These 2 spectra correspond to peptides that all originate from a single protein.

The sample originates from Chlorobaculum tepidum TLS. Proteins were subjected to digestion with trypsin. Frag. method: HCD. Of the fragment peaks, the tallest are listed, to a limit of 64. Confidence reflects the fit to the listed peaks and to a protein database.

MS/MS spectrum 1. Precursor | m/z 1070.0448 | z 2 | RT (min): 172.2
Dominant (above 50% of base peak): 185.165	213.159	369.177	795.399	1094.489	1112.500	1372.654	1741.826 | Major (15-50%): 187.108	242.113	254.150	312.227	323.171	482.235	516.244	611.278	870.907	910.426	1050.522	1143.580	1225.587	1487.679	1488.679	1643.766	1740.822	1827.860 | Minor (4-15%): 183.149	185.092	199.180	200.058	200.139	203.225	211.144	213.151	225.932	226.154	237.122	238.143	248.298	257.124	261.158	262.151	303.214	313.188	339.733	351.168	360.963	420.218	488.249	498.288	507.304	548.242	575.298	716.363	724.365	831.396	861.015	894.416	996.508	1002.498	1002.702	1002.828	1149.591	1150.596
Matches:
* LVVSPGVDFIW(ox)DAIEGYSR | fairly confident
Assigned peaks:
- y7+, 795.399
- b2+, 213.159
- y15+ isotope, 1741.826
- y9+, 1112.500
- y9-H2O+, 1094.489
- a2+, 185.165
- y11+, 1372.654
- PGVD internal, 369.177
- y12+ isotope, 1488.679
- y15+, 1740.822
- y4+, 482.235
- y12+, 1487.679
- y10+, 1225.587
- y14+, 1643.766
- PGV internal, 254.150
- PGVDF internal, 516.244
- y8+, 910.426
- VS internal, 187.108
- y5+, 611.278
- y16+, 1827.860
- SPG internal, 242.113
- y15++, 870.907
- b3+, 312.227
- y6+, 724.365
- SP internal, 185.092
- y2+, 262.151
- y9-NH3++, 548.242
- FI internal, 261.158

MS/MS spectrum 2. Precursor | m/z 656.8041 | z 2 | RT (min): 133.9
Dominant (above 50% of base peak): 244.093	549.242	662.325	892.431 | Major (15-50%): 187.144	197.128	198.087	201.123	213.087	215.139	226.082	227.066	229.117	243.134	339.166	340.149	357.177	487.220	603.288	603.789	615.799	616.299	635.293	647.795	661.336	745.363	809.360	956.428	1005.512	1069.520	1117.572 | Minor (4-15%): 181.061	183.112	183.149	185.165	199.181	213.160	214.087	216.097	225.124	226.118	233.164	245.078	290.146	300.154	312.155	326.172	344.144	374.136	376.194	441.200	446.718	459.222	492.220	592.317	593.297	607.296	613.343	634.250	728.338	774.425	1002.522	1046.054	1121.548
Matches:
* QDLFM(ox)LGW(ox)DR | fairly confident
Assigned peaks:
- y4+, 549.242
- y5+, 662.325
- y7-CH4SO+, 892.431
- b2+, 244.093
- y6-CH4SO+, 745.363
- y7+, 956.428
- b2-H2O+, 226.082
- y6+, 809.360
- precursor-H2O++, 647.795
- b4-NH3+, 487.220
- y8-CH4SO+, 1005.512
- b3+, 357.177
- b3-H2O+, 339.166
- b3-NH3+, 340.149
- DL-CO internal, 201.123
- y8+, 1069.520
- b2-NH3+, 227.066
- DL internal, 229.117
- a2+, 216.097
- b5-NH3+, 634.250
- y3+, 492.220
- y2+, 290.146

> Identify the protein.
Sulfide dehydrogenase, flavoprotein subunit (fccB-1, Q8KDN1).

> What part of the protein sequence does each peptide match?
LVVSPGVDFIWDAIEGYSR (135-153), QDLFMLGWDR (233-242).

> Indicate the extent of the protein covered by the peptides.
29 out of 430 residues (7%).